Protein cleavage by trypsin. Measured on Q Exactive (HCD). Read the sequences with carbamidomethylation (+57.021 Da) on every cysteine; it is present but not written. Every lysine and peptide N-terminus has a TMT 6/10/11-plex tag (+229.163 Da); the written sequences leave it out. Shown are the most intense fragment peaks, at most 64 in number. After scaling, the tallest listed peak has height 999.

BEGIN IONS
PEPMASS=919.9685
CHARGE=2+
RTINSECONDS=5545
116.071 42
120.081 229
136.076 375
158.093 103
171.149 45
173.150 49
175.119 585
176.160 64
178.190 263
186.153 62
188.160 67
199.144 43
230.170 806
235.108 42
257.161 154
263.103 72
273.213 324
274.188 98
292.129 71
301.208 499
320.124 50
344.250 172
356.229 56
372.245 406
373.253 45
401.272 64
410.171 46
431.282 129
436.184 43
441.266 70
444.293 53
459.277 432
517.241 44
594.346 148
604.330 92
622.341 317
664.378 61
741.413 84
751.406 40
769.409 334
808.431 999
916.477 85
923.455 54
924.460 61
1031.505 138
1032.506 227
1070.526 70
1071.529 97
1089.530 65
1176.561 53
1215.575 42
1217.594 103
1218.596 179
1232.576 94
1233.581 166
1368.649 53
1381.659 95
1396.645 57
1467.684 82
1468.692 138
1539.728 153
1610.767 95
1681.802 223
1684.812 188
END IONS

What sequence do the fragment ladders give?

With a charge of 2+, the precursor at m/z 919.9685 amounts to 1837.922 Da as a neutral molecule.

The y-ion series, read from the C-terminus, with a start of 19.018 (water plus a proton):
y1 175.119: +156.101 = R
y2 274.188: +99.069 = V
y3 373.253: +99.065 = V
y4 444.293: +71.040 = A
y6 664.378: +220.085 = a gap that could be G + Y
y7 751.406: +87.028 = S
y8 808.431: +57.025 = G
y9 923.455: +115.024 = D
y10 1070.526: +147.071 = F
y11 1217.594: +147.068 = F
y13 1467.684: +250.090 = a gap that could be S + Y
Gap from the last y ion to MH+: 371.25 = a gap consistent with A + A, after taking off the terminal +229.16

In the b series, reading runs from the N-terminus and begins at a proton (1.007):
b1 301.208: +300.201 = A with the terminal +229.16
b2 372.245: +71.037 = A
b3 459.277: +87.032 = S
b4 622.341: +163.064 = Y
b5 769.409: +147.068 = F
b6 916.477: +147.068 = F
b7 1031.505: +115.028 = D
b 1232.576: +201.071 = a gap that could be N + S

Given the precursor mass, the b ion at 1232.576 and the y ion at 664.378 break bonds that are 57.02 apart: G
Given the precursor mass, the b ion at 1232.576 and the y ion at 444.293 break bonds that are 163.07 apart: Y

The matched sequence, AASYFFDGSGYAVVR, has a theoretical mass of 1837.920 Da.

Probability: 99%
Fragment ions:
imm(F): 120.081
imm(Y): 136.076
y1-17: 158.093
int(VV-28): 171.149
y1: 175.119
int(VV): 199.144
tag ion: 230.170
int(YA): 235.108
y2-17: 257.161
int(FD): 263.103
a1: 273.213
y2: 274.188
int(GYA): 292.129
b1: 301.208
int(FDG): 320.124
a2: 344.250
y3-17: 356.229
b2: 372.245
y3: 373.253
int(FFD): 410.171
a3: 431.282
b3-18: 441.266
y4: 444.293
b3: 459.277
a4: 594.346
b4-18: 604.330
b4: 622.341
y6: 664.378
a5: 741.413
y7: 751.406
b5: 769.409
y8: 808.431
b6: 916.477
y9: 923.455
y9 isotope: 924.460
b7: 1031.505
y10: 1070.526
y11: 1217.594
b10: 1232.576
y13: 1467.684
y13 isotope: 1468.692